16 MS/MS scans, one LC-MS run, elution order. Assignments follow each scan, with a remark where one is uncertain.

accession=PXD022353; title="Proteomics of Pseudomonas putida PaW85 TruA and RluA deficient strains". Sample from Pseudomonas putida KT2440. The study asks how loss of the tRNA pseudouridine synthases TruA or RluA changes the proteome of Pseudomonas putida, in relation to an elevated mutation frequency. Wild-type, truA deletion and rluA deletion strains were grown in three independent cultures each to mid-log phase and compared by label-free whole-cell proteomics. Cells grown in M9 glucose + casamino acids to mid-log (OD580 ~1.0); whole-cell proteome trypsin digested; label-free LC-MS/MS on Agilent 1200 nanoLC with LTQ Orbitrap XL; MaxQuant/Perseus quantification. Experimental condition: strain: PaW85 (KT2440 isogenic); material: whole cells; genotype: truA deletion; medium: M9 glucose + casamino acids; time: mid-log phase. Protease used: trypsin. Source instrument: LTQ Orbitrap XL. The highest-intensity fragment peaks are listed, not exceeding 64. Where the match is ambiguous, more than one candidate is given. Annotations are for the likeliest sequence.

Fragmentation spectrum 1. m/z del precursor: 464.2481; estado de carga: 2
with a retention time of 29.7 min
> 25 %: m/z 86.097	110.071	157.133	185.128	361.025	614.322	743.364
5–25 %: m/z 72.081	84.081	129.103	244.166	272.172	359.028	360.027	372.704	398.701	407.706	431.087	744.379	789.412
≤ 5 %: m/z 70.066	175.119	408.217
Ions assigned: 175.119 (y1 +R), 272.172 (y2 +P), 614.322 (y5 +DIN), 743.364 (y6 +E), 407.706 (y7++ +A), 185.128 (b2 +LA), 398.701 (y7-H2O++), 157.133 (a2), 70.066 (imm(P)), 86.097 (imm(L/I))
Suggested sequence: LAEDINPR (strong) or ALEGGQQPK (very weak)
More than one peptide fits the precursor and some of the fragments.
Modified residues: none | Monoisotopic mass: 926.4821 Da | Source protein: Anti-RNA polymerase sigma 70 factor (B7H17_08285, A0A1X1A218) | Residues: 86-93 | Residues the ladder does not order: D4-N6

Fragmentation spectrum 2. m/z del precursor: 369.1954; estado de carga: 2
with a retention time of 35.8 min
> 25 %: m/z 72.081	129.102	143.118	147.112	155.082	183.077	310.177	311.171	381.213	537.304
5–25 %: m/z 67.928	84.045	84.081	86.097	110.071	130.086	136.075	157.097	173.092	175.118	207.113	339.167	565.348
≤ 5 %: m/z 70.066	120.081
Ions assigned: 147.112 (y1 +K), 310.177 (y2 +Y), 381.213 (y3 +A), 537.304 (y5 +GV), 129.102 (y1-H2O), 130.086 (y1-NH3), 183.077 (b2-H2O), 339.167 (b4-H2O), 173.092 (a2), 157.097 (internal-GV), 72.081 (imm(V)), 84.045 (imm(E-H2O)), 84.081 (imm(K-NH3)), 136.075 (imm(Y))
Suggested sequence: EAGVAYK (strong)
Modified residues: none | Monoisotopic mass: 736.3756 Da | Residues the ladder does not order: E1-A2, G3-V4

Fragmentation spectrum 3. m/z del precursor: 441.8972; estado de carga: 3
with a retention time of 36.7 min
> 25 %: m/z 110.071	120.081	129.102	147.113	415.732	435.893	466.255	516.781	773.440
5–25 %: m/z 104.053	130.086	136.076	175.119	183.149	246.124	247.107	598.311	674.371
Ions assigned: 175.119 (y1 +R), 773.440 (y7), 415.732 (y8++ +G), 466.255 (y9++ +T), 516.781 (y10++ +T), 598.311 (y11++ +Y), 435.893 (prec-H2O+++), 136.076 (imm(Y))
Suggested sequence: QYTTGANSVARR (very strong)
Modified residues: none | Monoisotopic mass: 1322.6691 Da | Source protein: Isoleucine--tRNA ligase (ileS, Q88Q92) | Residues: 741-752 | Residues the ladder does not order: A6-R11

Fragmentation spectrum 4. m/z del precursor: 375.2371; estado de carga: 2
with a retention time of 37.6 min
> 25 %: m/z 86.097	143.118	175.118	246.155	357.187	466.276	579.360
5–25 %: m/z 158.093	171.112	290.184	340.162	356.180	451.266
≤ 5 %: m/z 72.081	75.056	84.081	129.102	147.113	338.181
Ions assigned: no ion series assigned
Suggested sequence: no peptide assigned

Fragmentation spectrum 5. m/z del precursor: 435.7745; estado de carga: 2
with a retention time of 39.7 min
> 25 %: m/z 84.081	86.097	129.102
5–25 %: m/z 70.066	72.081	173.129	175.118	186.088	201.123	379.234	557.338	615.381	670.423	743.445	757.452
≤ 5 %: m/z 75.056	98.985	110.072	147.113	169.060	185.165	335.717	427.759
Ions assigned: 147.113 (y1 +K), 557.338 (y5), 670.423 (y6 +L), 335.717 (y6++), 757.452 (y7 +S), 379.234 (y7++), 201.123 (b2 +IS), 129.102 (y1-H2O), 173.129 (a2), 70.066 (imm(P)), 84.081 (imm(K-NH3)), 86.097 (imm(L/I))
Suggested sequence: ISLGKQPK (moderate)

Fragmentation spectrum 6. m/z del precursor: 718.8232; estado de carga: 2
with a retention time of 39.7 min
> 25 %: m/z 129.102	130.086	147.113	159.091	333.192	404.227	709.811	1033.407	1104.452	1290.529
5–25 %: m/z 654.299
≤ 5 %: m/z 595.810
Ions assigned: 147.113 (y1 +K), 333.192 (y2 +W), 404.227 (y3 +A), 654.299 (y13++), 1033.407 (b11), 1104.452 (b12 +A), 1290.529 (b13 +W), 129.102 (y1-H2O), 130.086 (y1-NH3), 709.811 (prec-H2O++), 159.091 (imm(W))
Suggested sequence: ETGGGRESGSDAWK (strong)
Modified residues: none | Monoisotopic mass: 1435.6328 Da | Source protein: aldehyde dehydrogenase (NAD(+)) (amaB, Q88CC3) | Residues: 458-471 | Residues the ladder does not order: T2-D11

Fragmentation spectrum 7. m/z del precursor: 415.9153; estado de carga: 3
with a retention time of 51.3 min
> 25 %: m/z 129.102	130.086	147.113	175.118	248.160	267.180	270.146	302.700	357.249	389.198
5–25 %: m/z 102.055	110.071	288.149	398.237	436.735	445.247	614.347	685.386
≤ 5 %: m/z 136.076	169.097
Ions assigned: 147.113 (y1 +K), 357.249 (y3 +PL), 614.347 (y5 +EQ), 685.386 (y6 +A), 445.247 (b7++), 129.102 (y1-H2O), 130.086 (y1-NH3), 436.735 (b7-NH3++), 102.055 (imm(E)), 136.076 (imm(Y))
Suggested sequence: RKYLAEQPLK (strong)
Modified residues: none | Monoisotopic mass: 1244.7241 Da | Source protein: Adenosylhomocysteinase (ahcY, A5WA09) | Residues: 43-52 | Residues the ladder does not order: R1-L4, E6-Q7, P8-L9

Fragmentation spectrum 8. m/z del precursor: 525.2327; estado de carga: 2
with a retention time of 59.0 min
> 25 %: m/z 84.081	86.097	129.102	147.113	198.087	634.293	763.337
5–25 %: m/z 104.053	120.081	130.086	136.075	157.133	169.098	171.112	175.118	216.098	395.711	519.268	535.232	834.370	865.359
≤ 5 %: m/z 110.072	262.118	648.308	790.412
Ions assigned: 175.118 (y1 +R), 519.268 (y4 +SAW), 634.293 (y5 +D), 763.337 (y6 +E), 834.370 (y7 +A), 216.098 (b3 +GSA), 198.087 (b3-H2O)
Suggested sequence: GSAAEDSAWR (strong)
Modified residues: none | Monoisotopic mass: 1048.4574 Da | Source protein: Type I restriction enzyme EcoAI R protein (hsdR, Q88DS9) | Residues: 294-303 | Residues the ladder does not order: G1-A3, S7-W9

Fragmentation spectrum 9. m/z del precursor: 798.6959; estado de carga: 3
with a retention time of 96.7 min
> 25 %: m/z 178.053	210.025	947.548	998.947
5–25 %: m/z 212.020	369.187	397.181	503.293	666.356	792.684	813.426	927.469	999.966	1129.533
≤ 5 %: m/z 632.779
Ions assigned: 503.293 (y5), 666.356 (y6 +Y), 813.426 (y7 +F), 927.469 (y8 +N), 1129.533 (y10 +SD), 998.947 (y19++), 397.181 (b4), 632.779 (b13++), 369.187 (a4), 792.684 (prec-NH3+++)
Suggested sequence: TSAHPSKPNDGGDSDNFYGLTGR as its M+1 isotope (strong)
Modified residues: none | Monoisotopic mass: 2392.0680 Da | Residues the ladder does not order: T1-H4, P5-D13, S14-D15, G19-R23

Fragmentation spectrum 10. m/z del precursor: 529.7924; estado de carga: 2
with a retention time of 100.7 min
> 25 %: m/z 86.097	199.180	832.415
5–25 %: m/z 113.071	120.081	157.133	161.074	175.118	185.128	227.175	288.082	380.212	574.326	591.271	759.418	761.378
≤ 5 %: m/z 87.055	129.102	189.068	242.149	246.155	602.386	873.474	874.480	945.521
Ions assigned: 175.118 (y1 +R), 591.271 (y5), 761.378 (y7 +GL), 832.415 (y8 +A), 227.175 (b2 +LL), 199.180 (a2), 157.133 (internal-LA-CO), 185.128 (internal-LA), 242.149 (internal-LAG), 86.097 (imm(L/I))
Suggested sequence: LLAGLGETER (moderate)

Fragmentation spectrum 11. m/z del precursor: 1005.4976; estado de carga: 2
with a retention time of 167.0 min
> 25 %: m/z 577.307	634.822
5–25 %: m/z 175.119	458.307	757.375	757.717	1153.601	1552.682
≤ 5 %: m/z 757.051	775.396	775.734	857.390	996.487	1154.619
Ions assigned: no ion series assigned
Suggested sequence: no peptide assigned

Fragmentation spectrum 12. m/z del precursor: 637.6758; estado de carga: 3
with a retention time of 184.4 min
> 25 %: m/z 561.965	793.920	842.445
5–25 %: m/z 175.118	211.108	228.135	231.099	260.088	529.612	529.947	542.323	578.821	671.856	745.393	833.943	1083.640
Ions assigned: 175.118 (y1 +R), 578.821 (y11++), 671.856 (y13++ +AD), 745.393 (y14++ +F), 793.920 (y15++ +P), 529.612 (y15+++), 842.445 (y16++ +P), 561.965 (y16+++), 228.135 (b2 +VQ), 833.943 (y16-NH3++), 211.108 (b2-NH3), 529.947 (y15+++ 13C)
Suggested sequence: VQPPFADAAALEAEVARR (strong)
Modified residues: none | Monoisotopic mass: 1910.0010 Da | Source protein: NH(3)-dependent NAD(+) synthetase (nadE, Q88DF6) | Residues: 14-31 | Residues the ladder does not order: V1-Q2, A6-D7, A8-R17

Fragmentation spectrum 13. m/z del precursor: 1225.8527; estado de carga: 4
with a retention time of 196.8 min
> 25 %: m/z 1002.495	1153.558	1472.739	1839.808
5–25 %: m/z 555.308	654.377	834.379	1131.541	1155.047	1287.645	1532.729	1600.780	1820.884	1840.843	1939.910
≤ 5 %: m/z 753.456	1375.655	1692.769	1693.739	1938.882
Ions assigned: no ion series assigned
Suggested sequence: no peptide assigned

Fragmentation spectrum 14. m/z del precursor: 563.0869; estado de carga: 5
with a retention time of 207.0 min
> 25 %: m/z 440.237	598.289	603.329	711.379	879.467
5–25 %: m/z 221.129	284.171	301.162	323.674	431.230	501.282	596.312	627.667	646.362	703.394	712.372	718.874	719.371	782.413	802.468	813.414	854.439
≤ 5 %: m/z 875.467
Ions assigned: no ion series assigned
Suggested sequence: no reliable match

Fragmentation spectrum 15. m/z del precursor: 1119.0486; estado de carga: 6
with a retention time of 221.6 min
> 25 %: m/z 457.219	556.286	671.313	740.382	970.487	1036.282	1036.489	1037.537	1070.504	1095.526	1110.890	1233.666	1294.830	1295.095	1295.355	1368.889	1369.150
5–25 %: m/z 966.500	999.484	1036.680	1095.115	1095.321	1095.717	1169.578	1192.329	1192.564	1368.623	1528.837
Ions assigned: no ion series assigned
Suggested sequence: no confident match

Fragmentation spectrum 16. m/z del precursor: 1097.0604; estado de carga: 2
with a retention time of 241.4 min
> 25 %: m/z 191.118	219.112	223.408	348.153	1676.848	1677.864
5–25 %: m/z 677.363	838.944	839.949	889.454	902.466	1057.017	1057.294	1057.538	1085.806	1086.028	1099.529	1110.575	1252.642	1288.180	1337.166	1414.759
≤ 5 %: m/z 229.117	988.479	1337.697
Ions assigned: no ion series assigned
Suggested sequence: unknown